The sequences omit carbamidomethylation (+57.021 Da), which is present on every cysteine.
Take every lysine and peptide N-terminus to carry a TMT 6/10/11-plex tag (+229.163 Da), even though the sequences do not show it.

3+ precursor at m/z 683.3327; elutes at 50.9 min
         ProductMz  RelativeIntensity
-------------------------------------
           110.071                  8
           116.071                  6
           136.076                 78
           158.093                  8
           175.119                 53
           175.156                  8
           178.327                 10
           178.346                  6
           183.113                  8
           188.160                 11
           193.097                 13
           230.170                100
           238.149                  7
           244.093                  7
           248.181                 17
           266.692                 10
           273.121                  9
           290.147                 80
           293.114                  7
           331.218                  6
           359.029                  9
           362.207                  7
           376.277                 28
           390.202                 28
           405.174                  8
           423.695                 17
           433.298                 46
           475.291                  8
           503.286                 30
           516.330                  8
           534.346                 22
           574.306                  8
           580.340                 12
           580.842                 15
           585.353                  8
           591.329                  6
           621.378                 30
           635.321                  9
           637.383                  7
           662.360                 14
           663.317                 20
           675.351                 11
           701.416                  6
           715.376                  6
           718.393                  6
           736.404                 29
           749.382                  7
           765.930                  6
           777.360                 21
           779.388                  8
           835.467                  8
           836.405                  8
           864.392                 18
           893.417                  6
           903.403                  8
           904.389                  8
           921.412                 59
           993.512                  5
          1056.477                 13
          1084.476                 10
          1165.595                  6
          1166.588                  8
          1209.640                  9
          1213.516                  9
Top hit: CICNSGYEVDSTGK [99%]
PTMs: only the fixed ones
Theoretical neutral mass: 2046.9756 Da
Error: +0.3 ppm
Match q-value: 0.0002
Protein: Fibrillin-1 (FBN1, P35555)
Residues: 748-761
Species: Homo sapiens
Precursor neutral mass: 2046.976 Da
Fragment assignments: 230.17 is intact tag | 136.08 is imm Y | 921.41 is b6 | 433.30 is y2 | 621.38 is y4 | 503.29 is b2 | 736.40 is y5 | 390.20 is b1 | 376.28 is y1 | 534.35 is y3 | 777.36 is b4 | 663.32 is b3 | 864.39 is b5 | 1056.48 is a7 | 1084.48 is b7 | 1213.52 is b8 | 635.32 is a3 | 475.29 is a2 | 904.39 is b6-NH3 | 1166.59 is y9-H2O | 835.47 is y6 | 516.33 is y3-H2O | 903.40 is b6-H2O | 293.11 is internal YE | 362.21 is a1 | 718.39 is y5-H2O | 893.42 is a6

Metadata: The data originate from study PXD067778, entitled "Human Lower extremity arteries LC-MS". Source species: Homo sapiens. Proteins were digested with trypsin. These are HCD spectra acquired on TripleTOF 5600.